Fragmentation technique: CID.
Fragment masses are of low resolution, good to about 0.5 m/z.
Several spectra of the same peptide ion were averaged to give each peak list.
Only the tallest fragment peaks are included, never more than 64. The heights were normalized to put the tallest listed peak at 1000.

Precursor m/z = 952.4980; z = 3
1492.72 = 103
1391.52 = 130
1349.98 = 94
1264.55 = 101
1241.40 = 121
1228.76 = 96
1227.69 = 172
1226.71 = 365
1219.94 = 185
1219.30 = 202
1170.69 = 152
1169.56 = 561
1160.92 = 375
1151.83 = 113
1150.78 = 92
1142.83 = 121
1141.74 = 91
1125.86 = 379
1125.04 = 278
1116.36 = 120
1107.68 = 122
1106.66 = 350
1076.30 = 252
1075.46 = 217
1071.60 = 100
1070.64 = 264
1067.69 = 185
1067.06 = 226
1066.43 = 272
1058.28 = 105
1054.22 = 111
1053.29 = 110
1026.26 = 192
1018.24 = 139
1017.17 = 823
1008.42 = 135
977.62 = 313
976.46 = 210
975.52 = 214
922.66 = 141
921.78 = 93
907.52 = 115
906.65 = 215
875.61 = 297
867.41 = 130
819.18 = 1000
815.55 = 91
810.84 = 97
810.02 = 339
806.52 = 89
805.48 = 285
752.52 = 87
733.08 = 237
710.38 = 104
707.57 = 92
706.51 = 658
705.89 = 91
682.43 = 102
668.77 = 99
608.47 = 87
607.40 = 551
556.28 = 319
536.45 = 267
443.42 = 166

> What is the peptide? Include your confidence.
(tmt)-VNLPNGDMVGHTGDIEATVVAC(cam)K(tmt) (0.99)

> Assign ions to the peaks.
819.18 -> b14++, 706.51 -> y4, 1169.56 -> b9, 607.40 -> y3, 1160.92 -> b21++, 1226.71 -> b10, 1106.66 -> y8, 810.02 -> b14-H2O++, 556.28 -> b3, 977.62 -> y7, 875.61 -> b15++, 805.48 -> y5, 1125.04 -> b20++, 536.45 -> y2, 1070.64 -> b8, 733.08 -> b12++, 1075.46 -> b19++, 906.65 -> y6, 975.52 -> b17++, 1026.26 -> b18++, 1227.69 -> b10 iso1, 443.42 -> b2, 1170.69 -> b9 iso1, 1107.68 -> y8 iso1, 1116.36 -> b20-H2O++, 907.52 -> y6 iso1, 1151.83 -> b21-H2O++, 1492.72 -> y12, 682.43 -> b11++, 1071.60 -> b8 iso1, 1150.78 -> y20++, 707.57 -> y4 iso1, 815.55 -> y13++, 1141.74 -> y20-H2O++ or a9, 608.47 -> y3 iso1, 752.52 -> b13-H2O++

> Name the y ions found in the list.
y2, y3, y4, y5, y6, y7, y8, y12, y13 and y20.

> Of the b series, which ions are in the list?
b2, b3, b8, b9, b10, b11, b12, b14, b15, b17, b18, b19, b20 and b21.

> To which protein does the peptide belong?
2,3-bisphosphoglycerate-independent phosphoglycerate mutase (P30792), residues 424 to 446.